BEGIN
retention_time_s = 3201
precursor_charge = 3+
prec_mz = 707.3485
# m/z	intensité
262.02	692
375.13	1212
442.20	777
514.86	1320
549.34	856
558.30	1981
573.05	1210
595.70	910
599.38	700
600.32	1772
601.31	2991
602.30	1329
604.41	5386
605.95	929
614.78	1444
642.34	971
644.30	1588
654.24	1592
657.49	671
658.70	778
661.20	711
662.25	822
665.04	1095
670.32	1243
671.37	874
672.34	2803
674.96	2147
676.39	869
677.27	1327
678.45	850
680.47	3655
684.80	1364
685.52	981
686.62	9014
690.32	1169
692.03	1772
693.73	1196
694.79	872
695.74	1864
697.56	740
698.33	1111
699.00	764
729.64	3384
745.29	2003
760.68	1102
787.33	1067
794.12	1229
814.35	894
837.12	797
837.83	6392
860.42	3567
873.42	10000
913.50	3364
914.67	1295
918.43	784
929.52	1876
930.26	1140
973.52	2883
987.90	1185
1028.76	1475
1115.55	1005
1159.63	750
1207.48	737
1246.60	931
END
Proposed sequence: KDLLTENVPYC[+57.0215]DAPTQKQ
How sure: 90%
Chemical formula: C91H146N24O32S; Theoretical neutral mass: 2119.0256 Da; Error: -0.9 ppm; Bond coverage: 5 of 17; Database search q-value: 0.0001; Taxon: Mus musculus
Ion assignments: a4 442.20, y5 601.31, y5 isotope 602.30, y10 2+ 604.41, y11 2+ or y6-H2O 654.24, y6 672.34, b13 2+ 760.68, y7 787.33, b7 814.35, y15-H2O 2+ 873.42, b8 913.50, b8 isotope 914.67, y10 1207.48

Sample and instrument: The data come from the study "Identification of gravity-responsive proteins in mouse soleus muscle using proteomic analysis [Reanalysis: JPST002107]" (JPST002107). This sample is of Mus musculus origin. The protease here was trypsin. The mass spectrometer used was LTQ Orbitrap Elite, with CID as the fragmentation method. Fragment m/z values are accurate only to about 0.5.